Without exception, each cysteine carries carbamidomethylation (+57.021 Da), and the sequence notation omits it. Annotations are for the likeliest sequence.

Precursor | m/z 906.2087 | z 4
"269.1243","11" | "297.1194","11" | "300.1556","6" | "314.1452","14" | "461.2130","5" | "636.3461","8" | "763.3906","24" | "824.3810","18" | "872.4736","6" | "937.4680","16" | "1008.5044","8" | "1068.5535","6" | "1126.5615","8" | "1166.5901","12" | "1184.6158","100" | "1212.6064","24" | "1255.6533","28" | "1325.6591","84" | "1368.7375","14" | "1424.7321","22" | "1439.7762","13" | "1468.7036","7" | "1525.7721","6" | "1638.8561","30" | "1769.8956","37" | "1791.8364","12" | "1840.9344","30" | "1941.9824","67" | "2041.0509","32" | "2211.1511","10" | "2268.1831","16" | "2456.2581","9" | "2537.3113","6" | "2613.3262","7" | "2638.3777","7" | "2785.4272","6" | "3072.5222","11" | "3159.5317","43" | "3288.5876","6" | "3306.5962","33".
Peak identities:
m/z 300.1556: b3
m/z 763.3906: y14^2+
m/z 824.3810: b7
m/z 937.4680: b8
m/z 1008.5044: b9
m/z 1325.6591: y12
m/z 1424.7321: y13
m/z 1468.7036: b15
m/z 1525.7721: y14
m/z 1638.8561: y15
m/z 1769.8956: y16
m/z 1840.9344: y17
m/z 1941.9824: y18
m/z 2041.0509: y19
m/z 2211.1511: y21
m/z 2268.1831: y22
m/z 2456.2581: y24
Proposed peptide: LADYFDVIAGTSTGGLVTAMLTVPDETGRPHFAAK - 0.90
Modifications: none
Formula: C162H253N41O51S
Calculated mass: 3620.8185 Da
Precursor error: -3.5 ppm
Share of listed intensity explained: 52%
Bond coverage: 16 of 34
Residues the ladder does not order: L1-D3, Y4-V7, G10-T11, S12-T13, P24-K35

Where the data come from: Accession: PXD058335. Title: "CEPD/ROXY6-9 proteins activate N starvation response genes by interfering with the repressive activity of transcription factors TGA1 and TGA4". The sample was prepared from Arabidopsis thaliana. Proteins were proteolysed with trypsin. Note that the instrument was Q Exactive HF. Charge deconvolution was applied to those fragments whose charge was readable.